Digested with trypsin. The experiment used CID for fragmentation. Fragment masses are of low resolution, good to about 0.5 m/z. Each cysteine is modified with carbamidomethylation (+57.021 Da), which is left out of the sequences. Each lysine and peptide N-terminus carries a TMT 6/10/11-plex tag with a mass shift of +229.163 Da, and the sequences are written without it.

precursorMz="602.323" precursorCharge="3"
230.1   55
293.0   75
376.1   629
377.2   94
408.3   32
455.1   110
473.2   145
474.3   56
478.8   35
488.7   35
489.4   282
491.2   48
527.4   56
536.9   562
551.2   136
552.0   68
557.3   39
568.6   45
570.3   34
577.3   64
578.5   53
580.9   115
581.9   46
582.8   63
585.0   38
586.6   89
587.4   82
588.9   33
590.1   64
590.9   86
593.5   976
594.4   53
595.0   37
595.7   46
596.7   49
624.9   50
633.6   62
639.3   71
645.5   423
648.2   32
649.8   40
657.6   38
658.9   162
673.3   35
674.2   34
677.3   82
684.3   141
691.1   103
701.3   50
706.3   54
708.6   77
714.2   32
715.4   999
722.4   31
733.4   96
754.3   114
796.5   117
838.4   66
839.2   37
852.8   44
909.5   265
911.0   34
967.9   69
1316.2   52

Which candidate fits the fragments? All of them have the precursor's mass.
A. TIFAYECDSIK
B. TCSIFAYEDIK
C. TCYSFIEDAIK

B
b and y ion matches: 6 for A, 11 for B and 5 for C.

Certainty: near certain
Peaks accounted for: y1+ 376.1, y1+ M+1 377.2, b6++ 455.1, b2-H2O+ 473.2, b2-H2O+ M+1 474.3, y2+ 489.4, b2+ 491.2, b7++ 536.9, b9++ 658.9, b4-H2O+ 673.3, b4+ 691.1, b10++ 715.4, y4+ 733.4, b5+ 838.4, b5+ M+1 839.2, b6+ 909.5